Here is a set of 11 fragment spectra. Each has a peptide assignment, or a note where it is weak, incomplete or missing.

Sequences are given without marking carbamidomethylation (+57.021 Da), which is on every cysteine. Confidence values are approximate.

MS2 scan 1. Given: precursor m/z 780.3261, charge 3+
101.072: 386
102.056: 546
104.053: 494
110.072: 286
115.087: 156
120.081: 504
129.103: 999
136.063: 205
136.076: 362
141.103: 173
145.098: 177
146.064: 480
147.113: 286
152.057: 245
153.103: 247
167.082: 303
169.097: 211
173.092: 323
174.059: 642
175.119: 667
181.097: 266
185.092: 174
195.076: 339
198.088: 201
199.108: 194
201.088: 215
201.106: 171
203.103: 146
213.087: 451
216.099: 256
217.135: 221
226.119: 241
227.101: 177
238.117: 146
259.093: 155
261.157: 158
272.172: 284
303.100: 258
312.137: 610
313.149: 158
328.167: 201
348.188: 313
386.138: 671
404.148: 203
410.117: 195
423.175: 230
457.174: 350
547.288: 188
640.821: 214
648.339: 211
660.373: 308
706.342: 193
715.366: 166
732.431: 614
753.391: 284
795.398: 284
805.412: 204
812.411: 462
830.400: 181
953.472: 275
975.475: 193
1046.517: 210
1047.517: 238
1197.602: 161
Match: (+42.01)-METAEEPMT(+79.97)PFGTFTAQSNK
Reliability: very strong, 99%
Alternative assignments: n/a
Elemental formula: C97H148N23O38PS2
Theoretical neutral mass: 2337.9535 Da
Precursor mass error: +1.3 ppm
Matched intensity: 42%
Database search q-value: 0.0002
Residues the ladder does not order: A4-T9, P10-F11, G12-T13, A16-Q17
Peak labels:
y1-H2O 129.103
b3-H2O 386.138
b1 174.059
immonium E 102.056
immonium F 120.081
immonium M 104.053
a1 146.064
immonium Q 101.072
b4-H2O 457.174
y3 348.188
y1 147.113
y7 795.398
y9 953.472
b2 303.100
y12-H3PO4²⁺ 640.821
y6 648.339
b3 404.148
internal-PMT(+79.97) 410.117
y13-H3PO4²⁺ 706.342
y5 547.288
y11 1197.602
y2 261.157

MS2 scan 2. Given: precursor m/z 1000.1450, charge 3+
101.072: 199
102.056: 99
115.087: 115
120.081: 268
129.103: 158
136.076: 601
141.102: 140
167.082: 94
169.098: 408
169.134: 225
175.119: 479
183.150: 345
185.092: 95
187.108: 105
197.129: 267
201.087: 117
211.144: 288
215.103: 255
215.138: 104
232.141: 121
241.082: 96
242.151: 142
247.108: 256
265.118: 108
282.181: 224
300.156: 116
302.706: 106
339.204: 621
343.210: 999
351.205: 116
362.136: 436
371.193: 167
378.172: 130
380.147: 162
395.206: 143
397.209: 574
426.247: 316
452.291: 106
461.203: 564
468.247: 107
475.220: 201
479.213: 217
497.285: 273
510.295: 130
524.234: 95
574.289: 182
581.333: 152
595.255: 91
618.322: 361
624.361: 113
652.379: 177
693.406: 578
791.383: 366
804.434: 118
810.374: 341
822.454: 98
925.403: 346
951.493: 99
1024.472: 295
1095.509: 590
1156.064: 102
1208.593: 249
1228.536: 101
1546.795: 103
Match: QNS(+79.97)TATKEPSVAGTPLQIAVDSAQEYGR
Reliability: very weak, 35%
Alternative assignments: QNST(+79.97)ATKEPSVAGTPLQIAVDSAQEYGR - very weak, 20%; QNSTATKEPSVAGT(+79.97)PLQIAVDSAQEYGR - very weak, 15%; QNSTAT(+79.97)KEPSVAGTPLQIAVDSAQEYGR - very weak, 10%; another sequence or form - very weak, 20%
These differ only in where the modification sits.
Peak labels (top candidate):
internal-PLQ 339.204
immonium Y 136.076
y10 1095.509
y1 175.119
y8 925.403
y7 810.374
y9 1024.472
y11 1208.593
a1 101.072
y3 395.206
y2 232.141
internal-PLQI 452.291
y14 1546.795
immonium E 102.056

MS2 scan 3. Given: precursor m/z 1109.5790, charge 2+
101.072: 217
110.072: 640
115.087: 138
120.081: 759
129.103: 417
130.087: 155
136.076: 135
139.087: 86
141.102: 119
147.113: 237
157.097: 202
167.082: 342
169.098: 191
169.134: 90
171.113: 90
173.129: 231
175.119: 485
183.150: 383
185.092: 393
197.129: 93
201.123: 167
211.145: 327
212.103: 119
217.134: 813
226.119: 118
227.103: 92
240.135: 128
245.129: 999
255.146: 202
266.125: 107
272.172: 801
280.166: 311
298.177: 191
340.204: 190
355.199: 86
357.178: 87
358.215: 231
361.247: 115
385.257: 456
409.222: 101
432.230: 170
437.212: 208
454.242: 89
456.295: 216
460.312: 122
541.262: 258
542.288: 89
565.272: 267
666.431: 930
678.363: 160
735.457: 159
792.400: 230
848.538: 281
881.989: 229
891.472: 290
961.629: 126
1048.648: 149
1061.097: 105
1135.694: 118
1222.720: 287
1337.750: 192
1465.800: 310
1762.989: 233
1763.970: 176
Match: FPLPSLGADSSSLIS(+79.97)PLALPR
Reliability: very strong, 99%
Alternative assignments: n/a
Elemental formula: C98H161N24O32P
Theoretical neutral mass: 2217.1446 Da
Precursor mass error: -0.5 ppm
Matched intensity: 68%
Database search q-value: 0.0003
Residues the ladder does not order: F1-P2, P4-S15, P16-L17
Peak labels:
b2 245.129
y6 666.431
a2 217.134
y2 272.172
immonium F 120.081
y1 175.119
y3 385.257
internal-PS 185.092
internal-PL-CO 183.150
internal-PS-H2O 167.082
internal-PL 211.145
internal-LPS-H2O 280.166
y15-H3PO4 1465.800
y12-H3PO4 1222.720
y8-H3PO4 848.538
internal-PSLGAD 541.262
y18-H3PO4 1762.989
internal-SL-CO 173.129
b3 358.215
y18-H3PO4²⁺ 881.989
y4 456.295
internal-PS-CO 157.097
y2-NH3 255.146
y13-H3PO4 1337.750
internal-LPS 298.177
b3-H2O 340.204
internal-SL 201.123
y7-H3PO4 735.457
y10-H3PO4 1048.648
y9-H3PO4 961.629
y11-H3PO4 1135.694
internal-LG 171.113
internal-LGAD 357.178
internal-PSLG 355.199

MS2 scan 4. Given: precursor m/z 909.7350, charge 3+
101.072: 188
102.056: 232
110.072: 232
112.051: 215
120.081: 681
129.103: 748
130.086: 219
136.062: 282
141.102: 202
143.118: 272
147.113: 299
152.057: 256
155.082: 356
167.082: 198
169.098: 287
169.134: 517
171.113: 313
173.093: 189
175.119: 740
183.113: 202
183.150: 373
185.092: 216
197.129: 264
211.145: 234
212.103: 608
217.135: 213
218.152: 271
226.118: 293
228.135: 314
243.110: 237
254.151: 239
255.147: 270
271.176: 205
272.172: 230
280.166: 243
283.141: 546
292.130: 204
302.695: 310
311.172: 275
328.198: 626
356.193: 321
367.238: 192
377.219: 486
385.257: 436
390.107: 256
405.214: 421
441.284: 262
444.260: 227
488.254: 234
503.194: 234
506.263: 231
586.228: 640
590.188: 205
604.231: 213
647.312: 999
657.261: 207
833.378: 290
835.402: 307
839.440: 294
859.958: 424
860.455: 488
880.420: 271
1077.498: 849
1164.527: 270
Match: (-17.03)-QPT(+79.97)ITAESTAAPGGAFSPFGEPSGSGSR
Reliability: strong, 90%
Alternative assignments: n/a
Elemental formula: C114H172N31O45P
Theoretical neutral mass: 2726.1861 Da
Precursor mass error: -1.1 ppm
Matched intensity: 37%
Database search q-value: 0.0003
Residues the ladder does not order: Q1-T3, T5-F16, P18-F19, G20-E21, P22-S27
Peak labels:
y7 647.312
y11 1077.498
y1 175.119
immonium F 120.081
b5-H2O 586.228
internal-PGG 212.103
internal-APGG 283.141
b4-H3PO4 405.214
internal-APG 226.118
y9 833.378
y12 1164.527
b3 390.107
b4 503.194
immonium E 102.056
b5-H3PO4 506.263
b6-H2O 657.261
b3-H3PO4 292.130
immonium Q 101.072

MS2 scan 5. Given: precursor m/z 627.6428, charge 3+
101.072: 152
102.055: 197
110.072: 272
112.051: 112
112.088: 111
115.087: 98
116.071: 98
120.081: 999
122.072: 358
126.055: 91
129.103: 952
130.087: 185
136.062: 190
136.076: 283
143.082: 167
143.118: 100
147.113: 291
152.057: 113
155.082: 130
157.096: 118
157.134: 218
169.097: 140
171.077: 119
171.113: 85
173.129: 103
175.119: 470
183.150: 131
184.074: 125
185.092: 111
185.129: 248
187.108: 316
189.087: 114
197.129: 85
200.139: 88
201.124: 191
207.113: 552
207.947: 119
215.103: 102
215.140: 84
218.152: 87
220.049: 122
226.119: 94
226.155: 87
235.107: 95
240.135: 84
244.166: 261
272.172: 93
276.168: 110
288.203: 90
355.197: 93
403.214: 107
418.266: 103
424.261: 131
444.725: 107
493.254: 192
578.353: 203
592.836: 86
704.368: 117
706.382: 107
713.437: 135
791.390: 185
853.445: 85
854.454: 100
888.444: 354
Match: GTRSLLTS(+79.97)PPSGMLPMR
Reliability: weak, 45%
Alternative assignments: GTRSLLT(+79.97)SPPSGMLPMR - very weak, 25%; GTRS(+79.97)LLTSPPSGMLPMR - very weak, 15%; GT(+79.97)RSLLTSPPSGMLPMR - very weak, 5%
These differ only in where the modification sits.
Peak labels (top candidate):
y1 175.119
y8 888.444
y9²⁺ 493.254
y7 791.390
immonium R-NH3 112.088
y8²⁺ 444.725
y3 403.214

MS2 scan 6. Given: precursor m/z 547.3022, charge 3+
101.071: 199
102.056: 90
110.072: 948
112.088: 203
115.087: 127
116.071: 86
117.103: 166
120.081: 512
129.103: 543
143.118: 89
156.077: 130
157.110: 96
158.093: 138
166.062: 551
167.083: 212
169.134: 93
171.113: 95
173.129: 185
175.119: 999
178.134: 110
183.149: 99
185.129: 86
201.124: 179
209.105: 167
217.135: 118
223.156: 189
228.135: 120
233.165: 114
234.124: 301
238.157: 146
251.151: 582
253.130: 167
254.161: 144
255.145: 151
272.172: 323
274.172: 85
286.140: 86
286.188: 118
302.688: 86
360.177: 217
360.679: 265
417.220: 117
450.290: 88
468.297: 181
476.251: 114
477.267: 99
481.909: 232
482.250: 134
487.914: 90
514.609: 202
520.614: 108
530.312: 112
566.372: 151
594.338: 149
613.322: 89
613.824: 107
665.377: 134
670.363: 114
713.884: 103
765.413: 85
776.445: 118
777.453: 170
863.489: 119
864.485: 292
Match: KGGIPLPTIAGS(+79.97)PPVR
Reliability: strong, 85%
Alternative assignments: another sequence or form - very weak, 15%
Elemental formula: C71H123N20O22P
Theoretical neutral mass: 1638.8858 Da
Precursor mass error: -0.7 ppm
Matched intensity: 16%
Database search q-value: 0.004
Residues the ladder does not order: K1-L6, P7-S12, P13-V15
Peak labels:
y1 175.119
immonium R-NH3 112.088
y4 468.297
b6 566.372
y6-H3PO4 594.338
y1-NH3 158.093
y7-H3PO4 665.377
y1-H2O 157.110

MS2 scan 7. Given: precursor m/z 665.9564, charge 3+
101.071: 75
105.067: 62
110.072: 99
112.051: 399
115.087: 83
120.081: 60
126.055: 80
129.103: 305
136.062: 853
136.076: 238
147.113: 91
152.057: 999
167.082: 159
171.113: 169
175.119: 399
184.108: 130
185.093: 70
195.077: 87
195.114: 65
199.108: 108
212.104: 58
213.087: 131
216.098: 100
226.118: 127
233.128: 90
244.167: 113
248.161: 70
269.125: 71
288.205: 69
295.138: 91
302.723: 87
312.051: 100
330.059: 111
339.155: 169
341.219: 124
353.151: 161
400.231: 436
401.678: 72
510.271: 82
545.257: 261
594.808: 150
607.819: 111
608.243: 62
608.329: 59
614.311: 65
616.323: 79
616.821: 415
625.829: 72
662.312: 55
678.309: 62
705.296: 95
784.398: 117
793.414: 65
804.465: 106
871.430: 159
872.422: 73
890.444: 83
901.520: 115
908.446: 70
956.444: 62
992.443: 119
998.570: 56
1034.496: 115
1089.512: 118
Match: SQS(+79.97)AAGIPDPGDEEKGETK
Reliability: moderate, 65%
Alternative assignments: S(+79.97)QSAAGIPDPGDEEKGETK - very weak, 25%
These differ only in where the modification sits.
Peak labels (top candidate):
y1-H2O 129.103
y10²⁺ 545.257
y10 1089.512
b2 216.098
y1 147.113
immonium Q 101.071
y2 248.161

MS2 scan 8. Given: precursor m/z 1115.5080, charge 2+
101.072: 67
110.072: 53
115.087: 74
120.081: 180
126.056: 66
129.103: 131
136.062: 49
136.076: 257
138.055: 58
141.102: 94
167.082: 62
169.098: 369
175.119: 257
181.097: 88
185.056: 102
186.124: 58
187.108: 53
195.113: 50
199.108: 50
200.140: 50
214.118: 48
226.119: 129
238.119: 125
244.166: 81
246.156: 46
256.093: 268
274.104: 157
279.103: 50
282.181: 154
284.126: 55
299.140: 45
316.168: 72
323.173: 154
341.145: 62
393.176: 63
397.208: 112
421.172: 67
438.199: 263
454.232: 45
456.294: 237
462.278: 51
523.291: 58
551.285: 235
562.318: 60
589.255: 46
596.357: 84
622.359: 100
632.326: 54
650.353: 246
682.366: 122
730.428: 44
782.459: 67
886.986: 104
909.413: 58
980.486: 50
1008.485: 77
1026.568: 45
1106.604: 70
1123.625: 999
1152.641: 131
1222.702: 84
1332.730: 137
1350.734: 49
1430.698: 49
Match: DSAFPALPT(+79.97)PTTASVAS(+79.97)PLAR
Reliability: strong, 90%
Alternative assignments: n/a
Elemental formula: C92H150N24O36P2
Theoretical neutral mass: 2229.0120 Da
Precursor mass error: -4.7 ppm
Matched intensity: 26%
Residues the ladder does not order: D1-A3, P5-S17, P18-L19
Peak labels:
b3-H2O 256.093
y1 175.119
y4 456.294
immonium F 120.081
b3 274.104
internal-PAL 282.181
y12-H3PO4 1152.641
b2-H2O 185.056
y6-H3PO4 596.357
internal-AFP 316.168
y8-H3PO4 782.459
b4 421.172
a4 393.176
y14-H3PO4 1430.698
y2 246.156

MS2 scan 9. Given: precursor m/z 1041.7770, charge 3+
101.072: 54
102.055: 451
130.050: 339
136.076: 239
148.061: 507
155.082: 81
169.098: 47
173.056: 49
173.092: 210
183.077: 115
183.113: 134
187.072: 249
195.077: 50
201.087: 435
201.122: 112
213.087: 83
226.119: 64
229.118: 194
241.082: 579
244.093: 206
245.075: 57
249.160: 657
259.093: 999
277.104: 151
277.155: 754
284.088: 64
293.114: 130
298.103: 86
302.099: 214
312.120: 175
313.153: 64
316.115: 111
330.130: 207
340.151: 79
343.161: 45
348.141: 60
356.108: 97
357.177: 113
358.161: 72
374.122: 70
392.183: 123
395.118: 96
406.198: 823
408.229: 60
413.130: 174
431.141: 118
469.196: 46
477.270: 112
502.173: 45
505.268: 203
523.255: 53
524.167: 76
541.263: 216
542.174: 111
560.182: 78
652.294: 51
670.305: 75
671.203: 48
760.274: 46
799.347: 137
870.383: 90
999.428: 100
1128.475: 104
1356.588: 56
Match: LYEVPAGSLDEEAEELDQVEEDGEEAEE
Reliability: weak, 60%
Alternative assignments: another sequence or form - weak, 40%
Peak labels:
y2-H2O 259.093
b3 406.198
b2 277.155
a2 249.160
y1 148.061
immonium E 102.055
internal-EA 201.087
y1-H2O 130.050
internal-GE 187.072
immonium Y 136.076
internal-PAGSLD 541.263
internal-EDG 302.099
internal-EA-CO 173.092
y3-H2O 330.130
internal-DQ 244.093
b4 505.268
internal-EV 229.118
y2 277.104
internal-SL-H2O 183.113
internal-YE 293.114
internal-YEV 392.183
internal-EEDG 431.141
internal-EA-H2O 183.077
internal-LDQ 357.177
internal-SL 201.122
a4 477.270
internal-GEE 316.115
internal-DEE-H2O 356.108
internal-GEE-H2O 298.103
internal-LDE-H2O 340.151
internal-LDE 358.161
internal-DEE 374.122
internal-EDG-H2O 284.088
internal-PAG 226.119
internal-PAGS 313.153
y3 348.141
immonium Q 101.072
internal-DG 173.056
internal-PA 169.098
internal-DQV 343.161

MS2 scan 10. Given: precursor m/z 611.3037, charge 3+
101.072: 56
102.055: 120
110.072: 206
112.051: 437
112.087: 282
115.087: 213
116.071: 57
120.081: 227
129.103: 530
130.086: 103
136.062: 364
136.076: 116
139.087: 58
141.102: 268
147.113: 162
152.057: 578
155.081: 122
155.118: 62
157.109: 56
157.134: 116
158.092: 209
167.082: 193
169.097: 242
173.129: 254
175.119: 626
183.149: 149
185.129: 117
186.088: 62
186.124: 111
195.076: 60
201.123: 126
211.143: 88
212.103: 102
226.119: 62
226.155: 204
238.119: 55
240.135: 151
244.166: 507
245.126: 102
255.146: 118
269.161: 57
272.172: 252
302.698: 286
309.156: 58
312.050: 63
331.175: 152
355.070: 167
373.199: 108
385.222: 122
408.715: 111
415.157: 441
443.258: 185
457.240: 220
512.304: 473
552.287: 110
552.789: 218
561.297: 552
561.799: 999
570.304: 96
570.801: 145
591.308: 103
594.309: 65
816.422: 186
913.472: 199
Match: SAIT(+79.97)PGIAQPPQTDLSR
Reliability: moderate, 80%
Alternative assignments: S(+79.97)AITPGIAQPPQTDLSR - very weak, 10%
These differ only in where the modification sits.
Peak labels (top candidate):
y1 175.119
a3 244.166
immonium R-NH3 112.087
y8²⁺ 457.240
y1-NH3 158.092
y8 913.472
y7 816.422
y7²⁺ 408.715
y5 591.308
y2-NH3 245.126
immonium Q 101.072
y1-H2O 157.109

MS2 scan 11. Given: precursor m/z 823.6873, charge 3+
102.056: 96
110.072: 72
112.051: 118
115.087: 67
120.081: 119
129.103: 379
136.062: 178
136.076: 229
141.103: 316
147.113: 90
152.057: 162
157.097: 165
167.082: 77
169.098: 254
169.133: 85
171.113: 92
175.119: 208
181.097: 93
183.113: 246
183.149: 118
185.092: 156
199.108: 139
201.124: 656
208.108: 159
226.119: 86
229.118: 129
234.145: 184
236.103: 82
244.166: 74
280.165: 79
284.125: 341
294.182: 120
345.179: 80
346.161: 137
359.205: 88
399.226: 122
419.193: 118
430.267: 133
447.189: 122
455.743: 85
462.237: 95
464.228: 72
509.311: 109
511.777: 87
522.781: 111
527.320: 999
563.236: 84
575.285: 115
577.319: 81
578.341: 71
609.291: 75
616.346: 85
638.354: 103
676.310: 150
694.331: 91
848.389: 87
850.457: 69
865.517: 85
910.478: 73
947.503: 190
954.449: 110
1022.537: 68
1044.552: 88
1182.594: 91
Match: SPLGSGHET(+79.97)PQSS(+79.97)PPSSVIMTGR
Reliability: weak, 40%
Alternative assignments: S(+79.97)PLGSGHETPQSS(+79.97)PPSSVIMTGR - very weak, 15%; SPLGSGHET(+79.97)PQS(+79.97)SPPSSVIMTGR - very weak, 10%; SPLGSGHETPQS(+79.97)S(+79.97)PPSSVIMTGR - very weak, 10%; another sequence or form - very weak, 25%
These differ only in where the modification sits.
Peak labels (top candidate):
y1 175.119
y9 947.503
a2 157.097
b2 185.092
y10²⁺ 522.781
b19-H3PO4²⁺ 954.449
immonium E 102.056
y10 1044.552
b9-H3PO4 848.389
y5 577.319
b3-H2O 280.165
b2-H2O 167.082
y4 464.228
immonium H 110.072
y8 850.457

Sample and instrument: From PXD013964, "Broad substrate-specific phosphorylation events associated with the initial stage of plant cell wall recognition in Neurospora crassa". Origin (species): Neurospora crassa. The peptides result from digestion with trypsin. Acquisition instrument: Q Exactive.